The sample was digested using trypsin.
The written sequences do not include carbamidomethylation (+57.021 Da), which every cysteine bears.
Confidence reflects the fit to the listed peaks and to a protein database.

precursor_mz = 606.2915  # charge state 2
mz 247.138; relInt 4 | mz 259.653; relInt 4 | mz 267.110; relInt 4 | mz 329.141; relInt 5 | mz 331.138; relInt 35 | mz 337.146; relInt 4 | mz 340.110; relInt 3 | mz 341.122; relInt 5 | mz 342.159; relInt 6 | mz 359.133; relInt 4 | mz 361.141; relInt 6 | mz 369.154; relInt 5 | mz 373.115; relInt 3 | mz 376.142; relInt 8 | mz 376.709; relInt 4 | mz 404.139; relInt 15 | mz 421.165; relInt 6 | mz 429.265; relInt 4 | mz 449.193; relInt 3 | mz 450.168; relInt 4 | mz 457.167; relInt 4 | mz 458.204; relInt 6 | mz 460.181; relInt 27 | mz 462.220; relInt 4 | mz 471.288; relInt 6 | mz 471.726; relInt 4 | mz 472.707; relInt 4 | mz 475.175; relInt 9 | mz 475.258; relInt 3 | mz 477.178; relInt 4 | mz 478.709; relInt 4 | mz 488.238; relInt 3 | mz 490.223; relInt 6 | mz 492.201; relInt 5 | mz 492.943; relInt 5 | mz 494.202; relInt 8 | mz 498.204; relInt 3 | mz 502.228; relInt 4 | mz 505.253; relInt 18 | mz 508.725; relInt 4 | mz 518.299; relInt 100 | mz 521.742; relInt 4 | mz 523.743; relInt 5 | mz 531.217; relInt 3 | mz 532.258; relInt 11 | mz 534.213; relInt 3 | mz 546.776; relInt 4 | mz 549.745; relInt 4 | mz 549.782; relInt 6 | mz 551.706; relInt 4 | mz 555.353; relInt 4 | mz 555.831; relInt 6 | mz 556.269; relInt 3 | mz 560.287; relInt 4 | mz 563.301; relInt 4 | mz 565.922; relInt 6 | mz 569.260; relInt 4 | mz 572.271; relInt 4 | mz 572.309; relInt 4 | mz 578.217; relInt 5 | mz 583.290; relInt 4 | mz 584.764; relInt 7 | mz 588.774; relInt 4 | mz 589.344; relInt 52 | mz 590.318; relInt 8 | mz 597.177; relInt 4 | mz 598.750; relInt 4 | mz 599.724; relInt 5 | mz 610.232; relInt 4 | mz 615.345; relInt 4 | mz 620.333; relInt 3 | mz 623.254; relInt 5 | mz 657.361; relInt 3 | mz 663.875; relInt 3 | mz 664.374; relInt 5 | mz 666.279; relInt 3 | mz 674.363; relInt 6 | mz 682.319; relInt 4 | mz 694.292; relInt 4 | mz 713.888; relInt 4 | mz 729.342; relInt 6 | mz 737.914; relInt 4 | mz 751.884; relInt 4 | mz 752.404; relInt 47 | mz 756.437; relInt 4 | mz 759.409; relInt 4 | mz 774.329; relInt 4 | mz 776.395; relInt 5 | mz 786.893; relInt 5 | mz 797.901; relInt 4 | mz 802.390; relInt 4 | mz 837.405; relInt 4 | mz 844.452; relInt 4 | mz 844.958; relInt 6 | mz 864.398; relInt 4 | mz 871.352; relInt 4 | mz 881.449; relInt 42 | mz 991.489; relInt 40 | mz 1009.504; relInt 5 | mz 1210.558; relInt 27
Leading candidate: MAQEYAPFVR
Est. probability: 99%
Modified residues: none
Molecular formula: C55H82N14O15S
Precursor error: -9.9 ppm
Share of listed intensity explained: 49%
Cleavages seen: 5 of 9
Measured neutral mass: 1210.568 Da
Assignments: 518.299 [y4], 589.344 [y5], 752.404 [y6], 881.449 [y7], 991.489 [y8-H2O], 331.138 [b3], 460.181 [b4], 505.253 [y8++], 532.258 [y9-NH3++], 329.141 [int. AQE], 623.254 [b5], 1009.504 [y8], 572.309 [y5-NH3], 694.292 [b6], 376.709 [y6++]